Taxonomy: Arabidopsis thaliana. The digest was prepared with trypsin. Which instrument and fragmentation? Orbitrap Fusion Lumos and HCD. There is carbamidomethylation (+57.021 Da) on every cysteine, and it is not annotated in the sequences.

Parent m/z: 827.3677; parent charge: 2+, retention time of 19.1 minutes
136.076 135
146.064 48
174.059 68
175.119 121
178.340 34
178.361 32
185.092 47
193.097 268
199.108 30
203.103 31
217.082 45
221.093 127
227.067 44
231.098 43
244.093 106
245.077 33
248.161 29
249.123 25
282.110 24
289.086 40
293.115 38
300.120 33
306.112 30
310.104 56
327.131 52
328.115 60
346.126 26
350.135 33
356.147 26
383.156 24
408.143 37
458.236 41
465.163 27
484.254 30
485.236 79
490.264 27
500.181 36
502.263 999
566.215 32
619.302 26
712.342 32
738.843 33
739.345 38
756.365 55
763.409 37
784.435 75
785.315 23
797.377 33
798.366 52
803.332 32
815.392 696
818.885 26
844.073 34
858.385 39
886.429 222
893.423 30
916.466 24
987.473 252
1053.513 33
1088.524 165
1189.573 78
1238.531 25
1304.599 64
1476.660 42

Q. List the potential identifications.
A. GYEDTTTAPTDPTER - 99%

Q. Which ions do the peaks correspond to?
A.
imm. Y	136.076
y(1)	175.119
internal TT-H2O	185.092
a(2)	193.097
internal PT	199.108
internal TT	203.103
internal DT	217.082
b(2)	221.093
internal ED-H2O	227.067
internal TE	231.098
internal ED	245.077
internal YE	293.115
internal EDT-H2O	328.115
internal EDT	346.126
b(3)	350.135
internal YED	408.143
b(4)	465.163
y(4)-H2O	484.254
y(4)-NH3	485.236
y(4)	502.263
b(5)	566.215
y(7)-H2O	797.377
y(7)-NH3	798.366
y(7)	815.392
y(8)	886.429
y(9)	987.473
y(10)	1088.524
y(11)	1189.573
y(12)	1304.599

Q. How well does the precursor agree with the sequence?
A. Calculated m/z 827.3656 implies an error of +2.6 ppm.